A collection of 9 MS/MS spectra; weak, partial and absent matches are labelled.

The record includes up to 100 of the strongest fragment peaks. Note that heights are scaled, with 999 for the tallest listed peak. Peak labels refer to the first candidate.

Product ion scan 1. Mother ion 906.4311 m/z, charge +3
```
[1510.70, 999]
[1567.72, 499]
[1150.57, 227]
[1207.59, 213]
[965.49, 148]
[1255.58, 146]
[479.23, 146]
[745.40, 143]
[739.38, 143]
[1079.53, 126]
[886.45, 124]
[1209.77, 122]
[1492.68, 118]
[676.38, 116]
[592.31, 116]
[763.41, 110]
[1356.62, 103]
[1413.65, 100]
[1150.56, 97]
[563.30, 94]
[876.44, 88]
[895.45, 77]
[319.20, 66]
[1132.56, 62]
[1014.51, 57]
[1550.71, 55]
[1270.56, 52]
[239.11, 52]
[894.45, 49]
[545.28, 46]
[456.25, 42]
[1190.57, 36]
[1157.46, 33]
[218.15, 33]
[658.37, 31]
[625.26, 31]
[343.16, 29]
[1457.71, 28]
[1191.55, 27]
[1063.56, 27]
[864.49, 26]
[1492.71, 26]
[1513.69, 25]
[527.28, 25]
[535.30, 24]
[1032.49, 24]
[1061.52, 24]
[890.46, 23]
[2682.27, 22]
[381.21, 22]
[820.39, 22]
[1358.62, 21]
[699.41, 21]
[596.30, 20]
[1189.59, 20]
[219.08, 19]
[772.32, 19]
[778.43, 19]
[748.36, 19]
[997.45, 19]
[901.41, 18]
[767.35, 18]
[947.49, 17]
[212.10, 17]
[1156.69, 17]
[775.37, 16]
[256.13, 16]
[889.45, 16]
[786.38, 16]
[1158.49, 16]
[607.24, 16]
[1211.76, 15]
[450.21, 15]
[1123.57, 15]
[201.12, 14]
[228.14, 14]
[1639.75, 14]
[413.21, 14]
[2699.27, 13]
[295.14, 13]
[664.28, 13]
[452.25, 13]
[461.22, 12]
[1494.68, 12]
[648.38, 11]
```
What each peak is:
y2 +AK	218.15
y3 +T	319.20
y4 +C[Carbamidomethyl]	479.23
y5 +L	592.31
y6 +F	739.38
y7 +F	886.45
y8 +Q	1014.51
y11 +N[Ammonia-loss]GS	1255.58
y12 +T	1356.62
y13 +G	1413.65
y14 +P	1510.70
y15 +G	1567.72
b2 +HT	239.11
b5 +GPG	450.21
b6 +I	563.30
b7 +L	676.38
b8 +S	763.41
b9 +M	894.45
b10 +A	965.49
b11 +N	1079.53
b12 +A	1150.56
b13 +G	1207.59
y2-NH3	201.12
y4-H2O	461.22
y14-H2O	1492.68
b6-H2O	545.28
b7-H2O	658.37
b8-H2O	745.40
b9-H2O	876.44
b10-H2O	947.49
b11-H2O	1061.52
b12-H2O	1132.56
b13-H2O	1189.59
b13-NH3	1190.57
b24-NH3 2+	1191.55
a6	535.30
a7	648.38
int GPG	212.10
int SM	219.08
int FF	295.14
Match: HTGPGILSMANAGPGTN[Ammonia-loss]GSQFFLC[Carbamidomethyl]TAK - 70%

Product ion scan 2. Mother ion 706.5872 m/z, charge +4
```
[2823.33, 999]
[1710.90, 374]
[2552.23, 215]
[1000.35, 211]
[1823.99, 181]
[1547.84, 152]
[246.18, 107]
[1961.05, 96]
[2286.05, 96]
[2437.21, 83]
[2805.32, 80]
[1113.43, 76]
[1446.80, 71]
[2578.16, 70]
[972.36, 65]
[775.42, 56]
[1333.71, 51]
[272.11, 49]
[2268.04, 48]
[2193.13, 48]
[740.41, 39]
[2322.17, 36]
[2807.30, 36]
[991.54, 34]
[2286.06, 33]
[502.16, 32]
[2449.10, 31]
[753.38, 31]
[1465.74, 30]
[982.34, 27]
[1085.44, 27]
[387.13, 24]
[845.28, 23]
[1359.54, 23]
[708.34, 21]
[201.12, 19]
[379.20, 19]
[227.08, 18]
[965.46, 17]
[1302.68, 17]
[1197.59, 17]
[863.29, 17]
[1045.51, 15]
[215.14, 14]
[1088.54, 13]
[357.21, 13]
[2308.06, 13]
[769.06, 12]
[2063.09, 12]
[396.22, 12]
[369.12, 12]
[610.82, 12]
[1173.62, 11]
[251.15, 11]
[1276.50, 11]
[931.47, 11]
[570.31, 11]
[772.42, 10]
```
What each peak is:
y2 +VK	246.18
y6	753.38
y8 +PD	965.46
y10 2+ +VR	610.82
y11 +I	1333.71
y12 +L	1446.80
y13 +T	1547.84
y14 +Y	1710.90
y15 +L	1823.99
y16 +H	1961.05
y18 +MT	2193.13
y19 +E	2322.17
y20 +D	2437.21
y21 +D	2552.23
b2 +C[Pyro-carbamidomethyl]K	272.11
b3 +D	387.13
b4 +D	502.16
b7 +EMT	863.29
b8 +H	1000.35
b9 +L	1113.43
b10 +Y	1276.50
b19	2286.05
b20 +Y	2449.10
b21 +E	2578.16
y3-H2O	357.21
b3-H2O	369.12
b7-H2O	845.28
b8-H2O	982.34
b11-H2O	1359.54
b19-H2O	2268.04
a8	972.36
a9	1085.44
p	2823.33
int TL	215.14
int HL	251.15
Match: C[Pyro-carbamidomethyl]KDDEMTHLYTLIVRPDNTYEVK - 75%

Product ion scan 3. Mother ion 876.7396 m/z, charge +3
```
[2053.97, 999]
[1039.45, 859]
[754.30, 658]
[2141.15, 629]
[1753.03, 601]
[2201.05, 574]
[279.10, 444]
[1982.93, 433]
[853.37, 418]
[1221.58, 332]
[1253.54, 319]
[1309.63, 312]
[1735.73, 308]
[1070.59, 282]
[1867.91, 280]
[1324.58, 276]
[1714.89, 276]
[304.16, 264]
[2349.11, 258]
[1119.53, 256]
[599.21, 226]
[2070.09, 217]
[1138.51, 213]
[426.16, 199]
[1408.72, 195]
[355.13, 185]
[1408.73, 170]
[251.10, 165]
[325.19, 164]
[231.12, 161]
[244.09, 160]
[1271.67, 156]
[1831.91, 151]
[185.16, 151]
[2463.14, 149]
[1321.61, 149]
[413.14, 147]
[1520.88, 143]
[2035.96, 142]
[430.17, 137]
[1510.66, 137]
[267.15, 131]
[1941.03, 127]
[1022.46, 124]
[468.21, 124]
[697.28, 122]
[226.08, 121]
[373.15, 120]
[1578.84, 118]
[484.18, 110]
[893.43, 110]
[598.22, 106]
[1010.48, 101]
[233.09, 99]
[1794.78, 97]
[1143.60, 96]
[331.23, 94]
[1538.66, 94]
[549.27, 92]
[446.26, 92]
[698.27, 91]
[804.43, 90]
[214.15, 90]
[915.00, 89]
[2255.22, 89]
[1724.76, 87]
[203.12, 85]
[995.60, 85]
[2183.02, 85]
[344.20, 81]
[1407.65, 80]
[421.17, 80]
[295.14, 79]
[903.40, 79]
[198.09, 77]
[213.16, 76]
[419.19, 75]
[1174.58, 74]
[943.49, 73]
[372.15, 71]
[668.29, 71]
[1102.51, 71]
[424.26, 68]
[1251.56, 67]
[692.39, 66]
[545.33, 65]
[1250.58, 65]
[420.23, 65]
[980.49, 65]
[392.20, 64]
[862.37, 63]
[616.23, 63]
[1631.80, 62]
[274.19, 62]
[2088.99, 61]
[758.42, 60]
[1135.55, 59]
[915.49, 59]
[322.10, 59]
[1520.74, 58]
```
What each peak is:
y3 +ALK	331.23
y4 +D	446.26
y5 +V	545.33
y6 +F	692.39
y8 +NH	943.49
y10 +SL	1143.60
y12 +GA	1271.67
y13 +H	1408.73
y15 +GL	1578.84
y17 +C[Carbamidomethyl]E	1867.91
y18 +D	1982.93
y19 +A	2053.97
y20 +F	2201.05
y21 2+ +F	1174.58
y22 +D	2463.14
b2 +YD	279.10
b3 +F	426.16
y19-H2O	2035.96
y20-H2O	2183.02
a2	251.10
Match: YDFFADC[Carbamidomethyl]EGLHGASLNHFVDALK selected as M+2 - 99%
Modified residues: carbamidomethylation on C7
Elemental formula: C119H168N30O36S
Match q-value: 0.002

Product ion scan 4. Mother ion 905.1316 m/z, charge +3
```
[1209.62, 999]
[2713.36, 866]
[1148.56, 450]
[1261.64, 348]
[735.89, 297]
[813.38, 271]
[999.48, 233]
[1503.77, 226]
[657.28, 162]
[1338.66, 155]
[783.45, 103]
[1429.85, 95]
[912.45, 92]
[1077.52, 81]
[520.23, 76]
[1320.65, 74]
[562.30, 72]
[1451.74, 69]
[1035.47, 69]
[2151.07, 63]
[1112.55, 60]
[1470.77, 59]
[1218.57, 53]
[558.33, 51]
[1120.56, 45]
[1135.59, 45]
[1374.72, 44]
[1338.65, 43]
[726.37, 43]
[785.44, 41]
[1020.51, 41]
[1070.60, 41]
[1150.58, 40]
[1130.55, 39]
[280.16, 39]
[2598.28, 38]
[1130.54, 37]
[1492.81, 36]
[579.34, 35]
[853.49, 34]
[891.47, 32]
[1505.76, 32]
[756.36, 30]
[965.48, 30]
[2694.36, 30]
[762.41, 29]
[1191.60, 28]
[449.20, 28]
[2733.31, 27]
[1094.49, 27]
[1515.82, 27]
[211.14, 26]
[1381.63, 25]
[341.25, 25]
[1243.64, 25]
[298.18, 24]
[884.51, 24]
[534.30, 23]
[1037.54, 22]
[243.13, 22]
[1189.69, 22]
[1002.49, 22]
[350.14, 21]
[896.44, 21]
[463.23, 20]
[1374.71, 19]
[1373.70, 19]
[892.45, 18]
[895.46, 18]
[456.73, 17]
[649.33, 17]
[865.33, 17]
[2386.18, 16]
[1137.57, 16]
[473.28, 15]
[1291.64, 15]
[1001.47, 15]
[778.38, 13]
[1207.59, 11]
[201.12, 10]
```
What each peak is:
y3 +C[Carbamidomethyl]NR	449.20
y4 +A	520.23
y5 +H	657.28
y6 +V	756.36
y7 +G	813.38
y8 +V	912.45
y8 2+	456.73
y9 +S	999.48
y10 +L	1112.55
y11 +P	1209.62
y12 +E	1338.66
y13 +L	1451.74
y13 2+	726.37
y20	2151.07
b2 +LP	211.14
b4 +DH	463.23
b5 +V	562.30
b6 +S	649.33
b7 +L	762.41
b8 +E	891.47
b9 +E	1020.51
b10 +G	1077.52
b11 +A	1148.56
b12 +L	1261.64
b13 +L	1374.72
b14 +E	1503.77
y11-H2O	1191.60
y12-H2O	1320.65
y24-NH3 2+	1291.64
b9-H2O	1002.49
b11-H2O	1130.55
b12-H2O	1243.64
a3	298.18
a5	534.30
a11	1120.56
int SL	201.12
int LE	243.13
Match: LPDHVSLEEGALLEPLSVGVHAC[Carbamidomethyl]NR selected as M+1 - 99%
Modified residues: carbamidomethylation on C23
Elemental formula: C117H190N34O38S
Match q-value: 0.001

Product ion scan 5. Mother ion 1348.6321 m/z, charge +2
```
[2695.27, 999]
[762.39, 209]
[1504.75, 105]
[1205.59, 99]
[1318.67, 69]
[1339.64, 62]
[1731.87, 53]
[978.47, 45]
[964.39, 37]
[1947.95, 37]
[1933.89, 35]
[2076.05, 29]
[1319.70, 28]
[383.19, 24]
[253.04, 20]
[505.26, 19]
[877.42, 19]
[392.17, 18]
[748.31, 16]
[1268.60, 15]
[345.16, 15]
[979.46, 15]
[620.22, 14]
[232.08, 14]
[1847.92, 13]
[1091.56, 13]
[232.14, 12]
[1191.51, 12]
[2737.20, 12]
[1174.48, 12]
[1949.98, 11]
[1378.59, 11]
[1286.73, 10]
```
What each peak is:
y2 +GR	232.14
y3 +C[Carbamidomethyl]	392.17
y4 +L	505.26
y7 +GSI	762.39
y8 +D	877.42
y9 +T	978.47
y10 +L	1091.56
y11 +N	1205.59
y12 +L	1318.67
y13 +W	1504.75
y15 +NL	1731.87
y17 +TD	1947.95
y18 +K	2076.05
b2 +C[Carbamidomethyl]A	232.08
b3 +L	345.16
b5 +C[Carbamidomethyl]D	620.22
b6 +K	748.31
b8 +TD	964.39
b10 +NL	1191.51
b16	1933.89
b10-NH3	1174.48
p-NH3 2+	1339.64
p	2695.27
Match: C[Carbamidomethyl]ALC[Carbamidomethyl]DKTDNLWLNLTDGSILC[Carbamidomethyl]GR selected as M+1 - 99%
Modified residues: carbamidomethylation on C1, carbamidomethylation on C4 and carbamidomethylation on C21
Elemental formula: C112H183N33O38S3
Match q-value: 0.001

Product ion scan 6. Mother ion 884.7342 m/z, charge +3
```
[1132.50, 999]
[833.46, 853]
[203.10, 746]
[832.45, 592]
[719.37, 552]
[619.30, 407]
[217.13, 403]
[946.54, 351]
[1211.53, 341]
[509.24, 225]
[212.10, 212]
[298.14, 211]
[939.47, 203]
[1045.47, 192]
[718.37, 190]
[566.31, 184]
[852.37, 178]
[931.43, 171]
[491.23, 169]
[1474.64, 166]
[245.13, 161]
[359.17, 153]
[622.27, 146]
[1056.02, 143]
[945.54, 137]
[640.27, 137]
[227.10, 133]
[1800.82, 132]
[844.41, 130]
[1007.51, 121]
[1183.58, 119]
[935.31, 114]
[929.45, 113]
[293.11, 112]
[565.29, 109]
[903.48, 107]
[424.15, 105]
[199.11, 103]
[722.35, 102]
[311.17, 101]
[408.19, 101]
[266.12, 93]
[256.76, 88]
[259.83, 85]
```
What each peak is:
y4	566.31
y6 +YD	844.41
y7 +S	931.43
y8 +N	1045.47
y9 +S	1132.50
y15	1800.82
b2 +PF	245.13
b3 +Y	408.19
b4 +T	509.24
b5 +M	640.27
b7 +PD	852.37
b4-H2O	491.23
b5-H2O	622.27
a2	217.13
int PNV	311.17
int PFN	359.17
Match: PFYTMPDPFNPNVSNSYDMFIR - 90%
Modified residues: none
Elemental formula: C122H170N28O35S2
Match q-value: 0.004

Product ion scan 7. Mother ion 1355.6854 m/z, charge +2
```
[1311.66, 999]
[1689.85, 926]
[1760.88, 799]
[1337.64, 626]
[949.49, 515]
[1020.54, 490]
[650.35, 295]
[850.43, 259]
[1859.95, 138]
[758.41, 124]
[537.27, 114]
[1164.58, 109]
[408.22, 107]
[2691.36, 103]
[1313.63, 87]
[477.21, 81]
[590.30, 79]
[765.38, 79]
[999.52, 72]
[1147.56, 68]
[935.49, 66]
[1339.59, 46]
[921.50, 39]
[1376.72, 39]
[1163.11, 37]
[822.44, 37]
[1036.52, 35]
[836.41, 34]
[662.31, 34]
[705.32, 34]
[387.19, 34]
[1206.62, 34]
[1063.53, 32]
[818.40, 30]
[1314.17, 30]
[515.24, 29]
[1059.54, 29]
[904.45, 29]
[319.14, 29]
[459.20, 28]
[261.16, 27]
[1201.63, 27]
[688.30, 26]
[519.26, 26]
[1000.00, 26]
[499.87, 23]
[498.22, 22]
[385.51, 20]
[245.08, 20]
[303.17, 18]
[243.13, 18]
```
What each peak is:
y3 +AGR	303.17
y8	758.41
y11 +SVD	1059.54
y12 +F	1206.62
y14 +AV	1376.72
y17 +PSE	1689.85
y18 +A	1760.88
y19 +V	1859.95
y21 2+ +EH	1063.53
b7	850.43
b8 +V	949.49
b9 +A	1020.54
y17-H2O 2+	836.41
a7	822.44
a8	921.50
int LE	243.13
int DE	245.08
int SEAV	387.19
Match: LLEIDEHVAPSEAVFSVDEALAAAGR selected as M+1 - 90%
Modified residues: none
Elemental formula: C119H189N31O41
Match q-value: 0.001

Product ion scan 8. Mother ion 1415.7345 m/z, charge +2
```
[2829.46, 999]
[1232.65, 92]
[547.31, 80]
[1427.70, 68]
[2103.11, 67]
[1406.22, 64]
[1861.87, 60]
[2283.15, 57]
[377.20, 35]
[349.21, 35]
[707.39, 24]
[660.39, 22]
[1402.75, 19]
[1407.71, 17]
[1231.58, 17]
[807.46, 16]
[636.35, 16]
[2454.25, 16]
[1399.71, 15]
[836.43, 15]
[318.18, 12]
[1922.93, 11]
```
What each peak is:
y3 +TEK	377.20
y5 +GI	547.31
y6 +I	660.39
y7 +F	807.46
y12	1402.75
y18	2103.11
b3 +GLF	318.18
b10	1231.58
b12 +PV	1427.70
b19	2283.15
a12	1399.71
p-H2O 2+	1406.22
p	2829.46
Match: GLFFFDNSFRPVPLEQQFIGITEK selected as M+1 - 90%
Modified residues: none
Elemental formula: C135H197N31O36
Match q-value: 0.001

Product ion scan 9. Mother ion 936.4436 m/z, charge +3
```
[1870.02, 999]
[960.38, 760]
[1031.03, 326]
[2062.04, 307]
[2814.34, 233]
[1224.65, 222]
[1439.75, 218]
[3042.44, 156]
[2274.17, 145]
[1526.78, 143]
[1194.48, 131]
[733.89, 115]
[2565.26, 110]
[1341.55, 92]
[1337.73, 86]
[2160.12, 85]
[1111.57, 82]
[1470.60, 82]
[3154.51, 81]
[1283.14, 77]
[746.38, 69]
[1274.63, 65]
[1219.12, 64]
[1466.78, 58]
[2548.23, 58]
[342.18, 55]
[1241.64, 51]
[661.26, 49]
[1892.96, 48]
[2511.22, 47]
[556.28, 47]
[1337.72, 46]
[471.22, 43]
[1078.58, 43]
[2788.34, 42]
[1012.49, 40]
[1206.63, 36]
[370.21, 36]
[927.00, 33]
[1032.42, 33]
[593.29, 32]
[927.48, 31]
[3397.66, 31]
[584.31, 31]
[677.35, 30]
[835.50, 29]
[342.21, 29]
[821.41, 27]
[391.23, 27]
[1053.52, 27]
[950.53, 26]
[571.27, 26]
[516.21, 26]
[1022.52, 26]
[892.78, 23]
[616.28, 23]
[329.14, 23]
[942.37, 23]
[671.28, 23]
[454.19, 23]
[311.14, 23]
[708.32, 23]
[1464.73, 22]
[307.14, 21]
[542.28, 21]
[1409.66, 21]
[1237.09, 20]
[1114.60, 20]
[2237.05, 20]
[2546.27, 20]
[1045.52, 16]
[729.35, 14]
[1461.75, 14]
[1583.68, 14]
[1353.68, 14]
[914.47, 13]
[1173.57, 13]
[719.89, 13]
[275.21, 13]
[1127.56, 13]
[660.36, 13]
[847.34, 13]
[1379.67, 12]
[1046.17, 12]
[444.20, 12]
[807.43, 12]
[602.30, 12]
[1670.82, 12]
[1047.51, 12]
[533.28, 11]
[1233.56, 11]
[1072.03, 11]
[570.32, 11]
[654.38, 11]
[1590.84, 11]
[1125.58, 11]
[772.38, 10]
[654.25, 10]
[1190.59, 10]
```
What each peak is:
y2 +C[Carbamidomethyl]K	307.14
y3 +H	444.20
y5 +C[Carbamidomethyl]G	661.26
y6 +W	847.34
y7 +P[Oxidation]	960.38
y8 2+ +A	516.21
y9 +Y	1194.48
y10 +F	1341.55
y10 2+	671.28
y11 +E	1470.60
y12 +I	1583.68
y18	2237.05
y20 2+ +ND	1233.56
b3 +EIV	342.21
b5 +ND	571.27
b9	1012.49
b10 +V	1111.57
b10 2+	556.28
b11 +L	1224.65
b12 +I	1337.73
b13 +E	1466.78
b13 2+	733.89
b14 2+ +F	807.43
b11-H2O	1206.63
b12-H2O 2+	660.36
b20-H2O 2+	1173.57
int VND	329.14
int P[Oxidation]WC[Carbamidomethyl]GH	654.25
int PTKDVL	654.38
Match: EIVNDPTKDVLIEFYAP[Oxidation]WC[Carbamidomethyl]GHC[Carbamidomethyl]K - 90%
Modified residues: oxidation on P17, carbamidomethylation on C19 and carbamidomethylation on C22
Elemental formula: C126H187N31O38S2

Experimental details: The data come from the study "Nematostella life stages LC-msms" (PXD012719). organism=Nematostella vectensis. Digestion of the proteins employed trypsin. MS/MS acquired on Q Exactive. Multiply charged fragments may be listed at their singly charged m/z, since the data were charge-deconvoluted.